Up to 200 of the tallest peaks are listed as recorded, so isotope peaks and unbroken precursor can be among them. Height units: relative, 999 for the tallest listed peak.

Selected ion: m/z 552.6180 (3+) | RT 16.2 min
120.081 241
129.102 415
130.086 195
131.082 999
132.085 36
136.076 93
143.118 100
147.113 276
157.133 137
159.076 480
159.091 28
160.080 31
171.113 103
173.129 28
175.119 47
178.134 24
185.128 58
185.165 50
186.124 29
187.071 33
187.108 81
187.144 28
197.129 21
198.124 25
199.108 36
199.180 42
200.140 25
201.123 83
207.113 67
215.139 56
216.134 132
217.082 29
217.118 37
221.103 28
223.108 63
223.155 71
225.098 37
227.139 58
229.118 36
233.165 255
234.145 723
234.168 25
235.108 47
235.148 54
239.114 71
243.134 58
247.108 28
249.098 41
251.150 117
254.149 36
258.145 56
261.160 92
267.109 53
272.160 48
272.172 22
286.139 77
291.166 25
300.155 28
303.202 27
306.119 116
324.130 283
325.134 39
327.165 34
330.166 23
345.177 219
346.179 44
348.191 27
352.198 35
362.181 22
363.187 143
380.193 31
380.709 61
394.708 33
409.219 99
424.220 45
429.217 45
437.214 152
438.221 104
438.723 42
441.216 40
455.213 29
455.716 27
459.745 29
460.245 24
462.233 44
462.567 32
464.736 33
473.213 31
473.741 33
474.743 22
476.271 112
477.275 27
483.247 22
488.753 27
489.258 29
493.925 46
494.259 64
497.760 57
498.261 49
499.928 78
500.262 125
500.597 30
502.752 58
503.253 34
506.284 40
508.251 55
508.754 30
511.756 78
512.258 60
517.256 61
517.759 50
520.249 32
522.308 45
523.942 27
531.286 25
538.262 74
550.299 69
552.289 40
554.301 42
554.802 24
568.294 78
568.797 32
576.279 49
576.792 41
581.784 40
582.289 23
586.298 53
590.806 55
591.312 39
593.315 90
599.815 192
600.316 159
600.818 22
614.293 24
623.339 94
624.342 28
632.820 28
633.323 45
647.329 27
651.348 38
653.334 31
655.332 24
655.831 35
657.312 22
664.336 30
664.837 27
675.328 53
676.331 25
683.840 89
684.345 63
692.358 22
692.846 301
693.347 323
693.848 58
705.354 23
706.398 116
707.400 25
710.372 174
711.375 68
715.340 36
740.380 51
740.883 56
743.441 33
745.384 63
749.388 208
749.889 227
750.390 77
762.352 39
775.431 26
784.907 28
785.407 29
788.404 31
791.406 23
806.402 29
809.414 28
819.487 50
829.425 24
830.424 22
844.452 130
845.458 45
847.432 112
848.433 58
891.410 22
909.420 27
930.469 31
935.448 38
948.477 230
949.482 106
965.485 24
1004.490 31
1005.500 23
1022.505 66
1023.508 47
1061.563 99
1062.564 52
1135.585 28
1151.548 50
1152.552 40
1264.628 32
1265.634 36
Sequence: unknown
Precursor neutral mass: 1654.832 Da

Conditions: Proteins were cut into peptides with trypsin. The measurements used Q Exactive as the mass spectrometer and HCD for fragmentation.